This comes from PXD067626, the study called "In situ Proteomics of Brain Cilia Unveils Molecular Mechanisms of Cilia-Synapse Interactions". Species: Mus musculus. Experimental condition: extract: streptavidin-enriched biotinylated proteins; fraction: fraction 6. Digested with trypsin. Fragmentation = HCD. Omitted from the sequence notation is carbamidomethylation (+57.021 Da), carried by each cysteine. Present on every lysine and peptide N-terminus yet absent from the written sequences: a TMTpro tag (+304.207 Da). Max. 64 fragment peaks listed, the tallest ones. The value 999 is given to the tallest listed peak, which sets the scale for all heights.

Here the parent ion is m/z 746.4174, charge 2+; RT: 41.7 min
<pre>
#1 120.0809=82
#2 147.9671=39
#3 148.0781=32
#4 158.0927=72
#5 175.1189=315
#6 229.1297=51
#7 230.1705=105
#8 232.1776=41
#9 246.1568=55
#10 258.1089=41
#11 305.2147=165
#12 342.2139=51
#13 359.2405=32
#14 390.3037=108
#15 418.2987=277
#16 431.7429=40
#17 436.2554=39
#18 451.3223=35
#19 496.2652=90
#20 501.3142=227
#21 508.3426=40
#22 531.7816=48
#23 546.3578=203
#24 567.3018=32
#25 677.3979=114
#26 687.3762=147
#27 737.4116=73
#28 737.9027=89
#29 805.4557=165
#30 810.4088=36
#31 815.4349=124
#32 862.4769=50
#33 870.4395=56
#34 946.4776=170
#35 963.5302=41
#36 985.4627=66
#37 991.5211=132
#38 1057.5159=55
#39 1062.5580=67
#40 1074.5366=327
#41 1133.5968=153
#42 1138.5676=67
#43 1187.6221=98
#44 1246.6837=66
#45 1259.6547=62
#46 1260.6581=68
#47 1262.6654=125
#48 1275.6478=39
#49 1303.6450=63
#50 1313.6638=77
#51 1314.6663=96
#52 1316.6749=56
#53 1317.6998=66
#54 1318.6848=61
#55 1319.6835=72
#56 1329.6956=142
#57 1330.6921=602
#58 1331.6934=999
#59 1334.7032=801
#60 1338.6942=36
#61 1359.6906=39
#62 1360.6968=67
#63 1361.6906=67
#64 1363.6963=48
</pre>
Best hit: LQMQGEAALAR [0.50] or LQMQGEAAIAR [0.50]
The I/L forms fit the peaks equally well.
Precursor neutral mass: 1490.820 Da
Identified fragments (top candidate): 175.1189 (y(1)) | 246.1568 (y(2)) | 359.2405 (y(3)) | 501.3142 (y(5)) | 687.3762 (y(7)) | 815.4349 (y(8)) | 946.4776 (y(9)) | 1074.5366 (y(10)) | 418.2987 (b(1)) | 546.3578 (b(2)) | 677.3979 (b(3)) | 805.4557 (b(4)) | 862.4769 (b(5)) | 991.5211 (b(6)) | 1062.5580 (b(7)) | 1133.5968 (b(8)) | 1246.6837 (b(9)) | 158.0927 (y(1)-17) | 229.1297 (y(2)-17) | 342.2139 (y(3)-17) | 1057.5159 (y(10)-17) | 390.3037 (a(1)) | 963.5302 (a(6)) | 737.4116 (precursor-18(2+)) | 737.9027 (precursor-17(2+)) | 258.1089 (GEA internal) | 305.2147 (tag ion)